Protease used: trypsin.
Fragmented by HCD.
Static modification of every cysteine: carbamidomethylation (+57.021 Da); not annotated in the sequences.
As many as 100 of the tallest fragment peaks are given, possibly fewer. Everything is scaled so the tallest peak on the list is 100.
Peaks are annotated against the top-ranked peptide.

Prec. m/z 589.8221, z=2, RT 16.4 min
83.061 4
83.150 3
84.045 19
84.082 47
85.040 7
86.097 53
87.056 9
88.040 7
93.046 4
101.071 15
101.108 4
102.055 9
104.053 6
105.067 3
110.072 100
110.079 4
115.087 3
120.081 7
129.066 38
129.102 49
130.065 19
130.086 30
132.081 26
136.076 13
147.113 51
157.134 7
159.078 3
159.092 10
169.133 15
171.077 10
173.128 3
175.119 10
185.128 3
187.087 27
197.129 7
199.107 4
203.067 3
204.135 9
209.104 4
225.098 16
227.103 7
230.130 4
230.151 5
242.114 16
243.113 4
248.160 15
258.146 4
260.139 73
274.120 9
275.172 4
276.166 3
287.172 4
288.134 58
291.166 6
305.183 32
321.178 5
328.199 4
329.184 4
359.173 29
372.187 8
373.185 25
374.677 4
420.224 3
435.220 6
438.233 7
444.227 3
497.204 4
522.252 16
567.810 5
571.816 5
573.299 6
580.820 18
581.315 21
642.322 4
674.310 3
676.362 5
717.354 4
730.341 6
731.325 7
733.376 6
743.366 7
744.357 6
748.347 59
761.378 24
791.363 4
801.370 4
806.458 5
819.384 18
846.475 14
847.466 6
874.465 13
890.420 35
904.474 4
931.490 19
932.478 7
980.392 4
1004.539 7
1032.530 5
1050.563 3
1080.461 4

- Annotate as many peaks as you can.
  147.113 -> y1, 248.160 -> y2, 305.183 -> y3, 806.458 -> y8, 373.185 -> b3, 573.299 -> b5, 761.378 -> b7, 874.465 -> b8, 931.490 -> b9, 1032.530 -> b10, 129.102 -> y1-H2O, 130.086 -> y1-NH3, 230.151 -> y2-H2O, 287.172 -> y3-H2O, 904.474 -> y9-NH3, 1004.539 -> y10-H2O, 642.322 -> b6-H2O, 743.366 -> b7-H2O, 744.357 -> b7-NH3, 372.187 -> b7-H2O^2+, 580.820 -> p-H2O^2+, 581.315 -> p-NH3^2+, 84.082 -> Imm-K-NH3, 86.097 -> Imm-L/I, 88.040 -> Imm-D, 101.108 -> Imm-K

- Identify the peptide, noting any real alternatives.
  RTDLSSTIGTK, probability 0.99